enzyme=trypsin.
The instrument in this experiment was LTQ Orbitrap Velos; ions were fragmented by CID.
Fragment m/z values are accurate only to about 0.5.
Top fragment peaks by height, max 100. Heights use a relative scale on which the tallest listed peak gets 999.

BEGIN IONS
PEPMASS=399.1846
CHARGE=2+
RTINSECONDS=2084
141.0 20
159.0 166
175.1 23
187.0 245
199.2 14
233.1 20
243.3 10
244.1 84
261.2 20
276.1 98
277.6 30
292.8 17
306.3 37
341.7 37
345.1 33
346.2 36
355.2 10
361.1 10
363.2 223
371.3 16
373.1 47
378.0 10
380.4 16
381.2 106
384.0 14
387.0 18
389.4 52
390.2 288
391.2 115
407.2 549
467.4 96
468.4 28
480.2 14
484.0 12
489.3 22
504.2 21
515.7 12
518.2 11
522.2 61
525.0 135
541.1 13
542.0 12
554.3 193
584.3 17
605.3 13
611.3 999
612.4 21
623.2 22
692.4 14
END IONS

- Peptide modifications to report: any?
  None.

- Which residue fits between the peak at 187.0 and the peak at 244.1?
  The residue matching the gap of 57.1 is glycine (G), residue mass 57.0.

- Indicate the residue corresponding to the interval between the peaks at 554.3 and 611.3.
  The separation is 57.0, consistent with glycine (G) at residue mass 57.0.

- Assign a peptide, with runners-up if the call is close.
    DAGFMTR 99%

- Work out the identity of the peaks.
  159.0 = a(2); 175.1 = y(1); 187.0 = b(2); 244.1 = b(3); 276.1 = y(2); 277.6 = y(4)²⁺; 306.3 = y(5)²⁺; 341.7 = y(6)²⁺; 363.2 = a(4); 373.1 = b(4)-H2O; 407.2 = y(3); 504.2 = b(5)-H2O; 522.2 = b(5); 554.3 = y(4); 611.3 = y(5); 612.4 = y(5) isotope; 623.2 = b(6)

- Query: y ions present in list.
  y1, y2, y3, y4, y5 and y6.

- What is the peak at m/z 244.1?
  m/z 244.1: b(3), the first 3 residues (DAG), charge 1+.